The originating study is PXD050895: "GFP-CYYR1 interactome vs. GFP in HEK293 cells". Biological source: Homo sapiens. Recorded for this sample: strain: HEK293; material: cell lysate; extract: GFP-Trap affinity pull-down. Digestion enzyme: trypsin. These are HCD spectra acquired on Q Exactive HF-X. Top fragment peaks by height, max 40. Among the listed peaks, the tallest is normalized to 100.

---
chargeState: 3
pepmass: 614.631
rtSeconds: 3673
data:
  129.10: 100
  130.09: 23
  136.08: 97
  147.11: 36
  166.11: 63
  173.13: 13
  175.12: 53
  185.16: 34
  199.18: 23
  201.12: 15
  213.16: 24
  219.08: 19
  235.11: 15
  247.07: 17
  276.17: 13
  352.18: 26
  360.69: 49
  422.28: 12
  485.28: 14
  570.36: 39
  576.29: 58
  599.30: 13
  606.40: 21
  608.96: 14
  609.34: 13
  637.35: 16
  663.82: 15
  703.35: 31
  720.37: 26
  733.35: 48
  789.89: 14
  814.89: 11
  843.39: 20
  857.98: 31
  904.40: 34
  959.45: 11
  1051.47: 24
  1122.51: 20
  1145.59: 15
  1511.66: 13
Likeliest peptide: DMIREVCGFAPYERR - 0.99
Elemental formula: C79H124N24O23S2 | Calculated mass: 1840.8713 Da | Backbone bonds with an ion: 9 of 14 | Species: Homo sapiens | Neutral mass: 1840.871 Da
Assigned peaks:
* 175.12 = y1
* 166.11 = y2^2
* 720.37 = y5
* 360.69 = y5^2
* 599.30 = y10^2
* 663.82 = y11^2
* 576.29 = y14^3
* 247.07 = b2
* 904.40 = b8
* 1051.47 = b9
* 1122.51 = b10
* 1511.66 = b13
* 703.35 = y5-NH3
* 352.18 = y5-NH3^2
* 733.35 = y12-NH3^2
* 789.89 = y13-NH3^2
* 219.08 = a2
* 608.96 = prec-NH3^3
* 136.08 = immonium Y